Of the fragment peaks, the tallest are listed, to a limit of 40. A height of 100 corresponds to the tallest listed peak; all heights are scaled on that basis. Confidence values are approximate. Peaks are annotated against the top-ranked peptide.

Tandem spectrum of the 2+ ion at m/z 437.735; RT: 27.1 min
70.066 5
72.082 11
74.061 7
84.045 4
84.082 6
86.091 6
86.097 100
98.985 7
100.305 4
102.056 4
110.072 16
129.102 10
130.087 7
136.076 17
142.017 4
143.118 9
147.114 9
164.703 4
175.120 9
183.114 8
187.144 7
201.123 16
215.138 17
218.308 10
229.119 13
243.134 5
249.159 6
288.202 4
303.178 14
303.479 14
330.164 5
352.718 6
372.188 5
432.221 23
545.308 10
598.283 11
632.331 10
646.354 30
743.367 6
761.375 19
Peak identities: 175.120 y1; 303.178 y2; 432.221 y3; 545.308 y4; 646.354 y5; 761.375 y6; 229.119 b2; 330.164 b3; 743.367 y6-H2O; 372.188 y6-H2O 2+; 201.123 a2; 187.144 TI-CO internal; 215.138 TI internal; 243.134 IE internal; 74.061 immonium T; 84.045 immonium E-H2O; 86.097 immonium L/I; 102.056 immonium E
Sequence: LDTIEQR
Est. probability: 99%
Elemental formula: C36H63N11O14; Calculated monoisotopic mass: 873.4556 Da; Intensity explained: 61%; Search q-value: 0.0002; Source protein: Dynactin subunit 2 (DCTN2-p50, Q7K2D2); Measured neutral mass: 873.455 Da; Residues whose order the peaks leave open: none

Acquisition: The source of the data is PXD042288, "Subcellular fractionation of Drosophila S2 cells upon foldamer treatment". The sample analysed here came from Drosophila melanogaster. Protein cleavage by trypsin. Recorded with HCD fragmentation (instrument: Q Exactive HF).